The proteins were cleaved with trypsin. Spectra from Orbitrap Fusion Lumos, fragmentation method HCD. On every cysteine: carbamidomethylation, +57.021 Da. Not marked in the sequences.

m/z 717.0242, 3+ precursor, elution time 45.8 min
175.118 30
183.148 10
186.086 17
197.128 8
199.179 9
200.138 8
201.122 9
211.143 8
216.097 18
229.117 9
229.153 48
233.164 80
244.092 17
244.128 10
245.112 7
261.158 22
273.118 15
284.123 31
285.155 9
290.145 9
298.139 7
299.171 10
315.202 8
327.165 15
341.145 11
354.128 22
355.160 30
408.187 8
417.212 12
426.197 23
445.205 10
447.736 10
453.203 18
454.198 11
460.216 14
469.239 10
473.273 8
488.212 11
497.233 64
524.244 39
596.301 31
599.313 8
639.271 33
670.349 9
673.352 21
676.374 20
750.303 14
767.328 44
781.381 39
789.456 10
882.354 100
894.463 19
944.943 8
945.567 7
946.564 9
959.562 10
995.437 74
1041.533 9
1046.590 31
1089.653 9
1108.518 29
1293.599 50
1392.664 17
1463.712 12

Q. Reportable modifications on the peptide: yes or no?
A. No modification to report.

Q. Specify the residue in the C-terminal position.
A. It is arginine (R).

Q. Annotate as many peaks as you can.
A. 175.118 y1, 183.148 internal-IP-CO, 186.086 internal-GQ, 201.122 internal-LD-CO, 211.143 internal-IP, 216.097 internal-DQ-CO, 229.117 internal-LD, 233.164 a2, 244.092 internal-DQ, 261.158 b2, 273.118 y2-NH3, 284.123 internal-PAD, 285.155 internal-VGQ, 290.145 y2, 299.171 internal-GQL, 355.160 internal-PADA, 426.197 internal-PADAA, 453.203 y3, 497.233 internal-PADAAA, 524.244 y4, 639.271 y5, 750.303 y6-NH3, 767.328 y6, 882.354 y7, 944.943 y18++, 995.437 y8, 1041.533 b11, 1108.518 y9, 1293.599 y11, 1392.664 y12, 1463.712 y13

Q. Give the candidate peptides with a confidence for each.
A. {"FIPADAAAVGQLLDQDAYDR": "99%"}

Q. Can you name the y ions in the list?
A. y1, y2, y3, y4, y5, y6, y7, y8, y9, y11, y12, y13 and y18.

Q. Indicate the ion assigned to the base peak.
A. The peak at m/z 882.354 is the ion y7, which here means the last 7 residues (DQDAYDR), charge 1+.

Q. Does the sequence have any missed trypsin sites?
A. It has none.

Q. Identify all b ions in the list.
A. b2 and b11.